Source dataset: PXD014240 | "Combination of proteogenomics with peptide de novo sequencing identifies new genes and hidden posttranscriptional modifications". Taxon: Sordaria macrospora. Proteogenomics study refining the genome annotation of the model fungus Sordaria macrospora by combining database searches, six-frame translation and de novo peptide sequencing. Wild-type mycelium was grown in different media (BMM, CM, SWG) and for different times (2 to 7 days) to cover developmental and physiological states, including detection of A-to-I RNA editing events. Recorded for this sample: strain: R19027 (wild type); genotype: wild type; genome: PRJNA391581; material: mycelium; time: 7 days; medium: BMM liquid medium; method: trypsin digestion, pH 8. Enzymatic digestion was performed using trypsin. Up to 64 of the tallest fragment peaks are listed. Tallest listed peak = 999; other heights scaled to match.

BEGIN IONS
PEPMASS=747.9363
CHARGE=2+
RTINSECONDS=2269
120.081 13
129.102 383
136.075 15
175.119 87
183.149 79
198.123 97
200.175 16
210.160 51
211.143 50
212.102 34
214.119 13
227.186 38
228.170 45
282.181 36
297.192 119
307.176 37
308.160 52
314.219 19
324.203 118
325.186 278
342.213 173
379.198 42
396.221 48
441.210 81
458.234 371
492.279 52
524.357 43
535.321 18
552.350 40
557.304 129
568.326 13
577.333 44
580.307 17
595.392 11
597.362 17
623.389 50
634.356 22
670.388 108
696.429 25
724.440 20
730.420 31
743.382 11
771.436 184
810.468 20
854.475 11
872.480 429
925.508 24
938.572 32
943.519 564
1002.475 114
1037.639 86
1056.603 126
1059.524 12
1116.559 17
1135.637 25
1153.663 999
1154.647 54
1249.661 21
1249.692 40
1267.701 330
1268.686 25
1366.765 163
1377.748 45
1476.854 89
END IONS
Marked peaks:
- y(1), 175.119
- a(2), 200.175
- b(2)-H2O, 210.160
- b(2)-NH3, 211.143
- internal-NP, 212.102
- internal-VN, 214.119
- b(2), 228.170
- internal-PIA, 282.181
- a(3), 314.219
- b(3)-H2O, 324.203
- b(3)-NH3, 325.186
- b(3), 342.213
- internal-NPIA, 396.221
- y(4)-NH3, 441.210
- y(4), 458.234
- a(5), 524.357
- b(5)-NH3, 535.321
- b(5), 552.350
- y(5), 557.304
- y(11)-H2O^2, 568.326
- y(11)^2, 577.333
- a(6), 595.392
- internal-PIATTL, 597.362
- b(6), 623.389
- y(12)^2, 634.356
- y(6), 670.388
- b(7), 724.440
- y(7), 771.436
- y(8)-H2O, 854.475
- y(8), 872.480
- y(9)-H2O, 925.508
- b(9), 938.572
- y(9), 943.519
- b(10), 1037.639
- y(10), 1056.603
- y(11)-H2O, 1135.637
- y(11), 1153.663
- y(12)-H2O, 1249.692
- y(12), 1267.701
- y(13), 1366.765
Ranking:
1. KVNPIATTLVPGER (99%)
Theoretical neutral mass: 1493.8566 Da
Cleavages seen: 11 of 13
From protein: Chalcone isomerase domain-containing protein (SMACR_03921, A0A8S8ZZH1)
Measured neutral mass: 1493.858 Da